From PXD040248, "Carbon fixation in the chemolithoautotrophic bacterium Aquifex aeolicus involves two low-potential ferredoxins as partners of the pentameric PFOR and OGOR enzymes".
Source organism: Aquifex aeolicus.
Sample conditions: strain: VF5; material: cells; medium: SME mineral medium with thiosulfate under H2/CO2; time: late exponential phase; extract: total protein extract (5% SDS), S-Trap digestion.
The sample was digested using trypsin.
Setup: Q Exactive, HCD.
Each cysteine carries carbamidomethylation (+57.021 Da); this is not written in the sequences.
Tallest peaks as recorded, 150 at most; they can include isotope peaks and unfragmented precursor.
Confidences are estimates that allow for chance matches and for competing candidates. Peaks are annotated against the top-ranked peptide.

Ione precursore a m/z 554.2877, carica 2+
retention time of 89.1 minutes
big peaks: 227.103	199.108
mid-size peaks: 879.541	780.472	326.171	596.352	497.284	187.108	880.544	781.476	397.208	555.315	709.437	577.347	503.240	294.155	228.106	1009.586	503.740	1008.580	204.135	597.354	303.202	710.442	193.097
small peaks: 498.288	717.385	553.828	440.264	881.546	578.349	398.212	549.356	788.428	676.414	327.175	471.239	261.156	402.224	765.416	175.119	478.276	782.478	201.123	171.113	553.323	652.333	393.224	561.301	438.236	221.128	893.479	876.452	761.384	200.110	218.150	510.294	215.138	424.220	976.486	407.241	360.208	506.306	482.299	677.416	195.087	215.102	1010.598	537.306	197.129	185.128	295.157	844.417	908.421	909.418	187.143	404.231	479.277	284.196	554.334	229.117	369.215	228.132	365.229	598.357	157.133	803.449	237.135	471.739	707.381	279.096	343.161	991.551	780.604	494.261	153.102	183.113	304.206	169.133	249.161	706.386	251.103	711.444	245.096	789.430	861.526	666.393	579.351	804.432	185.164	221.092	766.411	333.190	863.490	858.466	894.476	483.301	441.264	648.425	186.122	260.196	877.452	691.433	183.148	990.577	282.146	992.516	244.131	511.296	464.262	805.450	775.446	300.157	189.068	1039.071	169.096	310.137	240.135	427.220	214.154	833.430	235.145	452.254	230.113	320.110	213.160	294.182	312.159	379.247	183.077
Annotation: 261.156 is y2 +NK; 424.220 is y3 +Y; 537.306 is y4 +L; 652.333 is y5 +D; 765.416 is y6 +L; 893.479 is y7 +Q; 215.102 is b2 +DV; 343.161 is b3 +Q; 244.131 is y2-NH3; 876.452 is y7-NH3; 438.236 is b4-H2O; 187.108 is a2; 877.452 is y7-NH3 13C; 894.476 is y7 13C
Candidates, best first:
* DVQLDLYNK - 0.90
Monoisotopic mass: 1106.5608 Da
Precursor mass error: +0.1 ppm
Protein match: Lipopolysaccharide assembly protein A domain-containing protein (aq_1558, O67508)
Position in protein: 117-125
Protein's organism: Aquifex aeolicus
Precursor neutral mass: 1106.561 Da
Cleavage: one end was not made by the enzyme